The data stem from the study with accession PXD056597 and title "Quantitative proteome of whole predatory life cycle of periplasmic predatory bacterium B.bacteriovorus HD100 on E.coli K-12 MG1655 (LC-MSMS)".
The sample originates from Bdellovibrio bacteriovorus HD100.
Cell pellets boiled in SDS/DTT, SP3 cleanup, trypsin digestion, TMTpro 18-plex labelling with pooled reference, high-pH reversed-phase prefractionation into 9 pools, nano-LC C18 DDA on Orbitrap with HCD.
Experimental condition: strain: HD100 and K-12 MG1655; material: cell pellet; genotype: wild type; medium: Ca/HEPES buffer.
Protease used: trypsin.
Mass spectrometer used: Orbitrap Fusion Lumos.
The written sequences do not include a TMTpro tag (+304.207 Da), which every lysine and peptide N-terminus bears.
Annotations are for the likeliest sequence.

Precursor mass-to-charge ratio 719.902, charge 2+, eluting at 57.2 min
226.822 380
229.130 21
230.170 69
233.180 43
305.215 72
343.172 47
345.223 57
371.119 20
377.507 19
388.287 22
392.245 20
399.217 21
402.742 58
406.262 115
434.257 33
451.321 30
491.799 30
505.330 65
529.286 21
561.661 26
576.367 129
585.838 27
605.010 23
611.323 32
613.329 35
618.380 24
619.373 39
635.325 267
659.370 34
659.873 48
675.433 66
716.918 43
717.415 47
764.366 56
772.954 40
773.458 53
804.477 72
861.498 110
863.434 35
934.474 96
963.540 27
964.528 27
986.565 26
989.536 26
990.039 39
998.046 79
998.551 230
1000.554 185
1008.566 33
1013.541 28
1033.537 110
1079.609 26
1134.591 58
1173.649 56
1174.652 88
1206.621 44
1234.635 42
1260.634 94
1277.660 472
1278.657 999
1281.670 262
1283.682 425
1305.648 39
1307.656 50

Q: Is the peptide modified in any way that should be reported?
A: Negative.

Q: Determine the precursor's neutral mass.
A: It is 1437.789 Da, since (m/z − 1.00728) × 2 gives that value.

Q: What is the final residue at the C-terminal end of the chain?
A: Arginine (R)

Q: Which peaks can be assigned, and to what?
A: 635.325 is y6, 764.366 is y7 +E, 863.434 is y8 +V, 934.474 is y9 +A, 1033.537 is y10 +V, 406.262 is b1 +T, 505.330 is b2 +V, 576.367 is b3 +A, 675.433 is b4 +V, 804.477 is b5 +E, 861.498 is b6 +G, 1008.566 is b7 +F, 1079.609 is b8 +A, 229.130 is y2-NH3, 343.172 is y3-NH3, 305.215 is intact tag

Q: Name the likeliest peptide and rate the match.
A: TVAVEGFANAR
Confidence: 0.99